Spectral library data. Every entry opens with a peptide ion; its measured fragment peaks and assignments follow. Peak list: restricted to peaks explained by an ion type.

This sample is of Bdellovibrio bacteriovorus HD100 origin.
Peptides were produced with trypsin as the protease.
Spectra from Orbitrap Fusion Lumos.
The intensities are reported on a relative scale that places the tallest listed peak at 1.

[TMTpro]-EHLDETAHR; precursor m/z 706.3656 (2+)
{175.118, 0.43} (y1)
{295.150, 0.18} (y2-NH3)
{305.214, 0.09} (tag ion)
{312.177, 0.12} (y2)
{406.264, 0.12} (a1)
{434.257, 0.45} (b1)
{484.260, 0.39} (y4)
{571.314, 0.18} (b2)
{595.296, 0.19} (y5-H2O)
{613.305, 1.00} (y5)
{684.398, 0.13} (b3)
{697.359, 0.26} (precursor-H2O(2+))
{697.851, 0.35} (precursor-NH3(2+))
{728.330, 0.13} (y6)
{799.424, 0.38} (b4)
{841.411, 0.15} (y7)
{928.470, 0.20} (b5)
{978.476, 0.59} (y8)
{1082.544, 0.09} (b7-H2O)
{1100.545, 0.23} (b7)
Estimated probability: 99%

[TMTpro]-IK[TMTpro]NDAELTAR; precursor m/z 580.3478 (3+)
{229.128, 0.06} (y2-NH3)
{246.155, 0.07} (y2)
{305.213, 0.17} (tag ion)
{390.303, 0.15} (a1)
{418.296, 0.19} (b1)
{425.804, 0.08} (b2(2+))
{460.286, 0.32} (y4)
{540.338, 0.35} (b4(2+))
{575.857, 0.19} (b5(2+))
{640.377, 0.41} (b6(2+))
{660.365, 1.00} (y6)
{696.919, 0.17} (b7(2+))
{889.435, 0.14} (y8)
Estimated probability: 99%

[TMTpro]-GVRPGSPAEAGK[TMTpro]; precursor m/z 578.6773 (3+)
{305.215, 0.37} (tag ion)
{309.206, 0.31} (b3(2+))
{429.759, 0.45} (b6(2+))
{438.761, 0.30} (y6(2+))
{451.320, 0.38} (y1)
{461.305, 0.34} (b2)
{508.341, 1.00} (y2)
{572.674, 0.35} (precursor-H2O(3+))
{600.379, 0.80} (b3-NH3)
{613.846, 0.28} (b10(2+))
{642.355, 0.26} (b11(2+))
{841.484, 0.47} (b6-NH3)
{876.508, 0.58} (y6)
{1117.608, 0.48} (y9)
{1155.647, 0.66} (b9)
Estimated probability: 99%